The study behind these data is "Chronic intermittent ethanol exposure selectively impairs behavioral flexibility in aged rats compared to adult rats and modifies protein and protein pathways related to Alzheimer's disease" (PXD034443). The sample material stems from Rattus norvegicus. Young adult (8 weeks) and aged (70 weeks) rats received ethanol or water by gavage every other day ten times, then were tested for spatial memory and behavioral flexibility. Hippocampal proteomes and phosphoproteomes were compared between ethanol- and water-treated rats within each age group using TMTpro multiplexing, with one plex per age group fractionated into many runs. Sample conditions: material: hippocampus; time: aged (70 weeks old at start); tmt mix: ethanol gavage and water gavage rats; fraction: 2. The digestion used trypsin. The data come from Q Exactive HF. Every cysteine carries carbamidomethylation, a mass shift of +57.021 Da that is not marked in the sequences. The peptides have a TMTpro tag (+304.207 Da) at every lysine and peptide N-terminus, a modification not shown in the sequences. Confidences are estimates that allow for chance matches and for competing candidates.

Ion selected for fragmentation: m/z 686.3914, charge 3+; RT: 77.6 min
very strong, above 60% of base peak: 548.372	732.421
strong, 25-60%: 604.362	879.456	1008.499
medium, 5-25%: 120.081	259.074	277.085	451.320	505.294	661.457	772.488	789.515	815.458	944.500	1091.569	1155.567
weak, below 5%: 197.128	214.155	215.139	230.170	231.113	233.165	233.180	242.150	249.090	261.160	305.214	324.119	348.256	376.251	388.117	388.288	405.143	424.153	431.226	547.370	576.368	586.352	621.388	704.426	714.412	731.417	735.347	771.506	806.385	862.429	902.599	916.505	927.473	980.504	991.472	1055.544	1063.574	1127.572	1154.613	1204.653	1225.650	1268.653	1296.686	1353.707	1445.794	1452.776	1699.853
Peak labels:
451.320 → y1
548.372 → y2
661.457 → y3
789.515 → y4
902.599 → y5
376.251 → b1
505.294 → b2
604.362 → b3
732.421 → b4
879.456 → b5
1008.499 → b6
1155.567 → b7
1268.653 → b8
771.506 → y4-H2O
772.488 → y4-NH3
586.352 → b3-H2O
714.412 → b4-H2O
815.458 → b5-CH4SO
862.429 → b5-NH3
944.500 → b6-CH4SO
991.472 → b6-NH3
1091.569 → b7-CH4SO
1204.653 → b8-CH4SO
1445.794 → b10-CH4SO
348.256 → a1
576.368 → a3
704.426 → a4
980.504 → a6
1127.572 → a7
214.155 → int IQ-CO
233.165 → int FI-CO
242.150 → int IQ
249.090 → int M[Oxidation]E-CO
259.074 → int M[Oxidation]E-H2O
261.160 → int FI
277.085 → int M[Oxidation]E
405.143 → int QM[Oxidation]E
424.153 → int M[Oxidation]EF
120.081 → immonium F
305.214 → intact tag
Interpretation: AEVQM[Oxidation]EFIQLPK
Reliability: confident, 99%
Not ruled out: -
Modified residues: oxidation on M5
Calculated monoisotopic mass: 2056.1524 Da
Precursor mass error: -0.0 ppm
Bonds covered: 11 of 11
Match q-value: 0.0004
Protein match: Microtubule-associated protein 2 (Map2, P15146)
Location: 1197-1208
Species: Rattus norvegicus
Neutral mass: 2056.152 Da